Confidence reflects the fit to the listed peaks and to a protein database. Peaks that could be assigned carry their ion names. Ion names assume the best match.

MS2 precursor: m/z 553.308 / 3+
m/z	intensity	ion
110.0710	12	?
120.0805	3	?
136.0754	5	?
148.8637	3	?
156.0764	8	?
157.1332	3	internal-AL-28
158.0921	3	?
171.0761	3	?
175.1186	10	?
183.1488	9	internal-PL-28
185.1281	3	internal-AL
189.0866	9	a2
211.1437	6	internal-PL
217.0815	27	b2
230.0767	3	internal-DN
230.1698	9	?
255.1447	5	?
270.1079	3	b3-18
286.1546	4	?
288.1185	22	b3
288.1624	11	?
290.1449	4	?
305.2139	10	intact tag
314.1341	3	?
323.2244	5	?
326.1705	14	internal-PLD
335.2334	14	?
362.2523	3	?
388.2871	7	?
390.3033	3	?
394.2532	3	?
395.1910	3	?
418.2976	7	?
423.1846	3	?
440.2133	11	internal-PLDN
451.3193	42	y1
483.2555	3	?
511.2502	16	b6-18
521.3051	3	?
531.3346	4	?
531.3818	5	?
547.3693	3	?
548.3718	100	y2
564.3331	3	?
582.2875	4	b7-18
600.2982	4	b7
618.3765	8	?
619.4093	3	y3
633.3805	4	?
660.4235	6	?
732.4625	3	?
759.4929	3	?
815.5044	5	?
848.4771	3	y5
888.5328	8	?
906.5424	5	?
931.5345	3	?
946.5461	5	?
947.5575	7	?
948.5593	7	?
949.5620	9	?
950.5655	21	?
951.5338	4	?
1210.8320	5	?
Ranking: {"SEALAGAPLDNAPK(tmtpro)": "confident"}
Formula: C66[13C]7H121N17[15N]2O24
Theoretical neutral mass: 1656.9007 Da
Explained intensity: 54%
Bonds covered: 7 of 13
Observed mass: 1656.902 Da
Stretches of unproven order: S1-E2, L4-A7, P8-L9, D10-N11

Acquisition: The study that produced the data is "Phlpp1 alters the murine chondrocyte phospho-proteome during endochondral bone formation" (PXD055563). Organism of origin: Mus musculus. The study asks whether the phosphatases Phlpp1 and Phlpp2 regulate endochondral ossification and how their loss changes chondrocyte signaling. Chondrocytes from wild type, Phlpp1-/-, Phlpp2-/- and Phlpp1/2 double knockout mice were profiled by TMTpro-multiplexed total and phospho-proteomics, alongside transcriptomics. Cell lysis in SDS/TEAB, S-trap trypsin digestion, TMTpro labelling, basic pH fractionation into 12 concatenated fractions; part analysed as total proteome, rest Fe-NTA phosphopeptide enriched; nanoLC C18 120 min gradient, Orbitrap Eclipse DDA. The sample: material: chondrocytes; extract: total protein (unenriched); fraction: 02. Proteins were proteolysed with trypsin.